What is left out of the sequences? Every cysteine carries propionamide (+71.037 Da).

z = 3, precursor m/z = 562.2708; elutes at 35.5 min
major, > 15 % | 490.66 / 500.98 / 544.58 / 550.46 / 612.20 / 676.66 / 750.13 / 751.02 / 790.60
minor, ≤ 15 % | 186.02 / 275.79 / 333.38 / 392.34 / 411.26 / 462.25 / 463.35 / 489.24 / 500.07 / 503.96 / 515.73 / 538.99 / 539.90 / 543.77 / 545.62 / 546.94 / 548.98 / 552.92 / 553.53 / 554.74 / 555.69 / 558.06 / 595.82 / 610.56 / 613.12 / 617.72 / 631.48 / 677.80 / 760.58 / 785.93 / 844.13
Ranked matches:
* NAFEN(deam)EPERPEPVR (strong, 85%)
Mods: deamidation on N5
Elemental formula: C72H109N21O26
Precursor error: +3.1 ppm
Backbone bonds with an ion: 7 of 13
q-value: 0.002
Protein match: Zinc ribbon domain-containing protein (CPZ25_006465, A0A4P9C6N6)
Residues: 112-125
Taxon: Eubacterium maltosivorans
Order taken from the database: P7-R9, P10-R14
Peak labels: 333.38 -> b3 | 462.25 -> b4 | 490.66 -> y8^2 | 500.98 -> y12^3 | 544.58 -> b9^2 | 554.74 -> y9^2 | 612.20 -> y10^2 | 676.66 -> y11^2 | 750.13 -> y12^2 | 785.93 -> y13^2

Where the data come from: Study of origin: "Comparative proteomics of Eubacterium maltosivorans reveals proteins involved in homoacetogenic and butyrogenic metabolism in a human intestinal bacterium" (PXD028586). Sample species: Eubacterium maltosivorans. The sample: material: cells; time: late exponential phase. For digestion, trypsin was used. Run on LTQ Orbitrap, fragmented with CID. Fragments were measured at unit resolution, so match them within 0.5 m/z.